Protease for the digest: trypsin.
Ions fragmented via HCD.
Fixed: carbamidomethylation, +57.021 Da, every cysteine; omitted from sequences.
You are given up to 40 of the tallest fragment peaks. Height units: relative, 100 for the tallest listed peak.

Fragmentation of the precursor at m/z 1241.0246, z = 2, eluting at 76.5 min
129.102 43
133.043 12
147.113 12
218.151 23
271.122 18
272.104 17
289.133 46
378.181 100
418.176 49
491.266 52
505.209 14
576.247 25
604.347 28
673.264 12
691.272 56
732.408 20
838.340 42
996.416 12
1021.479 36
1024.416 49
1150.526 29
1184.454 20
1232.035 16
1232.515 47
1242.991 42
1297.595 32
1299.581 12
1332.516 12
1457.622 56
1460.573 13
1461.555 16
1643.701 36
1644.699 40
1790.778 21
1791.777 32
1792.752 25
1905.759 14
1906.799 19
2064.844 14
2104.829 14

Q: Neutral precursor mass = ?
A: First m/z − 1.00728, then × 2: 2480.035 Da.

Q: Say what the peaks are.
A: 147.113 [y1], 218.151 [y2], 378.181 [y3], 491.266 [y4], 604.347 [y5], 732.408 [y6], 1021.479 [y8], 1150.526 [y9], 1297.595 [y10], 1457.622 [y11], 1643.701 [y12], 1790.778 [y13], 289.133 [b2], 418.176 [b3], 505.209 [b4], 576.247 [b5], 691.272 [b6], 838.340 [b7], 1024.416 [b8], 1184.454 [b9], 1460.573 [b11], 129.102 [y1-H2O], 271.122 [b2-H2O], 272.104 [b2-NH3], 673.264 [b6-H2O], 133.043 [a1], 1232.515 [p-NH3++], 1644.699 [y12 iso1], 1791.777 [y13 iso1]

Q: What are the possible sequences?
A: CKESADFWCFECEQLLCAK (confidence 0.99)

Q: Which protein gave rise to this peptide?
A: Protein PML (PML, P29590), residues 132 to 150.

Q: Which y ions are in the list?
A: y1, y2, y3, y4, y5, y6, y8, y9, y10, y11, y12 and y13.